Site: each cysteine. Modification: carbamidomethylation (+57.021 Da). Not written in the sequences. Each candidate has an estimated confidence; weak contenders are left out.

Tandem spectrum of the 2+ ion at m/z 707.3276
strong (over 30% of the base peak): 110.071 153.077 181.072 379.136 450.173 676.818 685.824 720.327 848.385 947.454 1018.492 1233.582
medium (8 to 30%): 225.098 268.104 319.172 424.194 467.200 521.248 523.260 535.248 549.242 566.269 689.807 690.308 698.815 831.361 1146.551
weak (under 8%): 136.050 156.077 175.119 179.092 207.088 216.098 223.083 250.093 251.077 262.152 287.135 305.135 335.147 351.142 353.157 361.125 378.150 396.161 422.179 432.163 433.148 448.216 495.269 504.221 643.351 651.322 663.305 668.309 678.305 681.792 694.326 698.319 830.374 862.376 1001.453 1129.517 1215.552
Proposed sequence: [+43.0058]-HSQAVQGQSEGSR (almost certain)
Calculated mass: 1412.6393 Da; Source protein: Filaggrin (FLG, P20930); Organism: Homo sapiens; Residues the ladder does not order: none
What each peak is:
848.385,y8
720.327,y7
110.071,imm. H
450.173,b4-NH3
379.136,b3-NH3
181.072,b1
153.077,a1
947.454,y9
1018.492,y10
1233.582,y12
698.815,prec-NH3^2
319.172,y3
1146.551,y11
268.104,b2
467.200,b4
549.242,b5-NH3
535.248,y5
831.361,y8-NH3
566.269,b5
175.119,y1
396.161,b3
287.135,internal SQA
698.319,prec-H2O^2
663.305,y6
1129.517,y11-NH3
448.216,y4
250.093,b2-H2O
378.150,b3-H2O
830.374,y8-H2O
216.098,internal SQ
694.326,b6
262.152,y2
862.376,b8-NH3

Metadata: The material is from Homo sapiens. The peptides come from proteins digested with trypsin. MS2 fragmentation method: HCD.